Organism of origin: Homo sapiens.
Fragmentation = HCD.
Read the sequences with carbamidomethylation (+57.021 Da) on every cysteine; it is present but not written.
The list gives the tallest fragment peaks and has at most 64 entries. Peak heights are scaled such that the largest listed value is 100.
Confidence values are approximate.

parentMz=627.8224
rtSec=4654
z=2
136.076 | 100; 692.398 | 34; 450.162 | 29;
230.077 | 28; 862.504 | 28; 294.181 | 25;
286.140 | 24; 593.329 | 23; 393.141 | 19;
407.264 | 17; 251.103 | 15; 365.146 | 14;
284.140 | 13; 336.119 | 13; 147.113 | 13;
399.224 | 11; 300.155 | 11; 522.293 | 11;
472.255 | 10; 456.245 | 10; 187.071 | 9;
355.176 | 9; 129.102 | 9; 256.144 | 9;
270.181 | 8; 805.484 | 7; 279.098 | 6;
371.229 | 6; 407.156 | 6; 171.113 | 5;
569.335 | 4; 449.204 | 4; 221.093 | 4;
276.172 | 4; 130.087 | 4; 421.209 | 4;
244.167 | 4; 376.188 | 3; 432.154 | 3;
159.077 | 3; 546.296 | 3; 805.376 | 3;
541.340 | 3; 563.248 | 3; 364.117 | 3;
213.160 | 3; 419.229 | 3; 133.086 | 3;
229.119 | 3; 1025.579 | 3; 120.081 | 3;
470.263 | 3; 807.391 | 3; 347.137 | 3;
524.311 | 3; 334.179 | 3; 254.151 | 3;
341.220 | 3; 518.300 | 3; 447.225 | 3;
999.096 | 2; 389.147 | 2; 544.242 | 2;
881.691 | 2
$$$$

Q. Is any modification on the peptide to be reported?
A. Yes, report carbamylation on the N-terminus.

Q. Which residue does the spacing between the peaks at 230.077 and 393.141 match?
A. The residue matching the gap of 163.064 is tyrosine (Y), residue mass 163.063.

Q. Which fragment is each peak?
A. 120.081 immonium F | 129.102 y1-H2O+ | 130.087 y1-NH3+ | 136.076 immonium Y | 147.113 y1+ | 159.077 internal AD-CO | 171.113 internal GI | 187.071 internal AD | 213.160 internal IV | 221.093 internal YG | 229.119 internal DL | 230.077 b2+ | 251.103 internal DY-CO | 270.181 internal GIV | 276.172 y2-H2O+ | 279.098 internal DY | 286.140 internal VAD | 294.181 y2+ | 300.155 internal ADL | 334.179 internal YGI | 336.119 internal DYG | 341.220 internal GIVA | 365.146 a3+ | 376.188 internal DLF | 393.141 b3+ | 399.224 internal IVAD | 407.264 y3+ | 432.154 b4-H2O+ | 447.225 internal ADLF | 449.204 internal DYGI | 450.162 b4+ | 522.293 y4+ | 563.248 b5+ | 593.329 y5+ | 692.398 y6+ | 805.484 y7+ | 862.504 y8+

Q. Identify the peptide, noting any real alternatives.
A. [Carbamyl]-ADYGIVADLFK
Probability: 99%